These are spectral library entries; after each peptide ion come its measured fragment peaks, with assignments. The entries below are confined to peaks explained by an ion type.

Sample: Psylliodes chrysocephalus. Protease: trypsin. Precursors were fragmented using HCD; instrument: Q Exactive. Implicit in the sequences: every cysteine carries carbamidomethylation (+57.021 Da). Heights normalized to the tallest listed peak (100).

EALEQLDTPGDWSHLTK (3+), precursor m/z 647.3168
147.113 (14) (y1)
155.082 (14) (int. PG)
173.092 (26) (a2)
183.077 (15) (b2-H2O)
201.087 (35) (b2)
215.139 (25) (int. LT)
229.117 (12) (int. LD)
240.098 (22) (int. EQ-H2O)
243.134 (47) (int. LE)
248.161 (15) (y2)
258.108 (17) (int. EQ)
270.109 (11) (int. PGD)
296.161 (21) (b3-H2O)
371.193 (16) (int. LEQ)
425.202 (12) (b4-H2O)
520.762 (100) (y9^2)
585.338 (14) (y5)
685.342 (12) (y12^2)
740.366 (14) (y13-H2O^2)
740.860 (18) (y13-NH3^2)
771.415 (16) (y6)
868.432 (14) (y7-H2O)
943.460 (17) (y8)
1040.516 (77) (y9)
1141.566 (12) (y10)
1256.590 (12) (y11)
Confidence in the match: confident

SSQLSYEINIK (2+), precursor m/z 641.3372
101.071 (100) (imm. Q)
102.055 (14) (imm. E)
129.102 (22) (y1-H2O)
130.086 (10) (y1-NH3)
136.076 (34) (imm. Y)
147.076 (17) (a2)
147.113 (26) (y1)
157.061 (11) (b2-H2O)
175.071 (18) (b2)
201.123 (10) (int. LS)
214.155 (10) (int. QL-CO)
216.098 (14) (int. SQ)
228.135 (10) (int. IN)
242.150 (11) (int. QL)
260.198 (9) (y2)
285.119 (26) (b3-H2O)
303.130 (38) (b3)
374.240 (26) (y3)
380.144 (12) (int. SYE)
416.214 (11) (b4)
487.324 (21) (y4)
545.301 (21) (y9-H2O^2)
616.366 (23) (y5)
779.433 (33) (y6)
866.461 (78) (y7)
979.546 (40) (y8)
Confidence in the match: confident

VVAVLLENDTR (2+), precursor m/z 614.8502
86.097 (43) (imm. L/I)
143.118 (19) (int. VA-CO)
171.113 (19) (int. VA)
171.149 (91) (a2)
175.119 (17) (y1)
185.165 (13) (int. VL-CO)
199.144 (82) (b2)
213.160 (9) (int. VL)
227.176 (7) (int. LL)
270.181 (100) (b3)
276.167 (47) (y2)
284.197 (13) (int. AVL)
341.254 (16) (a4)
369.250 (18) (b4)
383.265 (17) (int. VAVL)
505.238 (15) (y4)
634.279 (38) (y5)
747.363 (62) (y6)
860.447 (75) (y7)
959.518 (27) (y8)
1030.553 (65) (y9)
Confidence in the match: confident